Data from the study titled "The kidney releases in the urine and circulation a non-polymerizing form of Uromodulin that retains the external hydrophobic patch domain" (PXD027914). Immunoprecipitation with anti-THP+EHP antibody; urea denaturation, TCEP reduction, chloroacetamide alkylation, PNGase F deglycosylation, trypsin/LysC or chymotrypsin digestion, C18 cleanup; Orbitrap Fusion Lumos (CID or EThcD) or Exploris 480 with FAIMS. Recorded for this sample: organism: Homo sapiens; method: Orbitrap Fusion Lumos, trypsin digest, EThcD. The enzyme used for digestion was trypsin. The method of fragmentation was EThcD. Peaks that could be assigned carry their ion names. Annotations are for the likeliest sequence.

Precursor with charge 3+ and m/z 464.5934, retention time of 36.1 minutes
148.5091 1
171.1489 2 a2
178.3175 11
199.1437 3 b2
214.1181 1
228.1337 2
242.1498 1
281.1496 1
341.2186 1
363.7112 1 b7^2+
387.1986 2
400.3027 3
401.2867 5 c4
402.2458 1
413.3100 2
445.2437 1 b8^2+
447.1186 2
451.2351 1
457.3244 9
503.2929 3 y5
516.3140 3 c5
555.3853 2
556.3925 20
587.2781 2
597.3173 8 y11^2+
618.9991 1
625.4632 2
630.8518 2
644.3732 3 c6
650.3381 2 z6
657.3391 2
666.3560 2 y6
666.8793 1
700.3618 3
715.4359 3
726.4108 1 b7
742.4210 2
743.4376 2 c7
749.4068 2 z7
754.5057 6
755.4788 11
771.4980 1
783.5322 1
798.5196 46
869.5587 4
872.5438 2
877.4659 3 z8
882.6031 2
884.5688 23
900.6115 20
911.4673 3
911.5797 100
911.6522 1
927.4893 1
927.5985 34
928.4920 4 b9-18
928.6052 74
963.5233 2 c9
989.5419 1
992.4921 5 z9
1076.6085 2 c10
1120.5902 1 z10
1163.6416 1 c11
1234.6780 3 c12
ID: VVGKDQVYGLSAR
Probability correct: 0.90
Calculated mass: 1390.7569 Da; Precursor mass error: +1.1 ppm; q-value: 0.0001; Observed mass: 1390.758 Da; Stretches of unproven order: none